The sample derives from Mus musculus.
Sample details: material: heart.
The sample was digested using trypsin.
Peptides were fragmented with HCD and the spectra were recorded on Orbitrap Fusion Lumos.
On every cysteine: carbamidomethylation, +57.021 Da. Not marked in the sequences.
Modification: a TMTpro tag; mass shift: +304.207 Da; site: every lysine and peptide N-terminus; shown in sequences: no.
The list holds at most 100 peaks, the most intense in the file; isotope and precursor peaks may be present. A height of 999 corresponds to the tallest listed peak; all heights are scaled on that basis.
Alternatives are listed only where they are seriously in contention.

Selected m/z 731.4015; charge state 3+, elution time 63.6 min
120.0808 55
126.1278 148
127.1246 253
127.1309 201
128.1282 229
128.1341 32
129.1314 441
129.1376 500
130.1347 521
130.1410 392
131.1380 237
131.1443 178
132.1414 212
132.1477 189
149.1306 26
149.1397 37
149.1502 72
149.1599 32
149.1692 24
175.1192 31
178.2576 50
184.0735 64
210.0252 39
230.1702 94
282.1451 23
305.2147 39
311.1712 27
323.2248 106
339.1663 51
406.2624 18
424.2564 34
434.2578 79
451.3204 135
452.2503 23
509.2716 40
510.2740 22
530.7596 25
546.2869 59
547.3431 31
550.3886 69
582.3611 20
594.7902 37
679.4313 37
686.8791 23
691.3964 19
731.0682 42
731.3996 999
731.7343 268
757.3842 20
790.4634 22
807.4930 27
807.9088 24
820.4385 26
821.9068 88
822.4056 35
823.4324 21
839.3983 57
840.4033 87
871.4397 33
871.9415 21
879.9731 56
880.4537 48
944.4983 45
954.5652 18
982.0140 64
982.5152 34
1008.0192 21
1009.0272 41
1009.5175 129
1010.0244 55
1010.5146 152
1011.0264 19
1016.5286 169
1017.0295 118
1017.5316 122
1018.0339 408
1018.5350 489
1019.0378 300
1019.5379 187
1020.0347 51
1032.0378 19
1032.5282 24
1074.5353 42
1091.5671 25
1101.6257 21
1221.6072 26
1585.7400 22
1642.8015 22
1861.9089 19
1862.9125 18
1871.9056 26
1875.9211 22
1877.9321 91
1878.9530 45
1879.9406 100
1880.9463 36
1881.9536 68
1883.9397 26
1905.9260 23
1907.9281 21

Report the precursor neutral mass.
In daltons, 2191.183, from (m/z − 1.00728) × 3.

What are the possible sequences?
1) EIGSERDFFQEVK: confident

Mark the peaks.
451.3204: y1 +K | 550.3886: y2 +V | 679.4313: y3 +E | 807.4930: y4 +Q | 954.5652: y5 +F | 1101.6257: y6 +F | 686.8791: y8++ +RD | 823.4324: y11++ +GSE | 879.9731: y12++ +I | 434.2578: b1 +E | 547.3431: b2 +I | 691.3964: b4 +GS | 820.4385: b5 +E | 1091.5671: b7 +RD | 546.2869: b7++ | 757.3842: b10++ +FFQ | 1642.8015: b11 +E | 821.9068: b11++ | 871.4397: b12++ +V | 790.4634: y4-NH3 | 1074.5353: b7-NH3 | 1221.6072: b8-NH3 | 406.2624: a1 | 731.3996: precursor+++ | 120.0808: Imm-F | 305.2147: whole tag | 126.1278: reporter ion | 127.1246: reporter ion | 127.1309: reporter ion | 128.1282: reporter ion | 128.1341: reporter ion | 129.1314: reporter ion | 129.1376: reporter ion | 130.1347: reporter ion | 130.1410: reporter ion | 131.1380: reporter ion | 131.1443: reporter ion | 132.1414: reporter ion | 132.1477: reporter ion | 731.7343: precursor+++ iso1 | 822.4056: b11++ iso1 | 871.9415: b12++ iso1